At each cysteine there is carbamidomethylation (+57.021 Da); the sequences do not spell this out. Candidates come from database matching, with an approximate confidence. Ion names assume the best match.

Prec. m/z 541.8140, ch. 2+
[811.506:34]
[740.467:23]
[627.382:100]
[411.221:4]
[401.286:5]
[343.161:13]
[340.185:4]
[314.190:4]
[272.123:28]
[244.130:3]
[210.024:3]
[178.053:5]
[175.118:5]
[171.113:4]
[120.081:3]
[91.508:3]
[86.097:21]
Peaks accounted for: {"imm. L/I": 86.097, "VA internal": 171.113, "y1+": 175.118, "a3+": 244.130, "b3+": 272.123, "y5++": 314.190, "LPE internal": 340.185, "b4+": 343.161, "y3+": 401.286, "ALPE internal": 411.221, "y5+": 627.382, "y6+": 740.467, "y7+": 811.506}
Ranking:
1. GDVALPELLR, 99%
Modifications: none; Chemical formula: C48H83N13O15; Precursor mass error: +0.3 ppm; Organism: Amycolatopsis mediterranei; Measured neutral mass: 1081.613 Da

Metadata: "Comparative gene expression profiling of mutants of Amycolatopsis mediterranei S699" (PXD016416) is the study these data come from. Organism(s): Amycolatopsis mediterranei S699. Sample conditions: material: cells. The protease here was trypsin. Instrument = Q Exactive.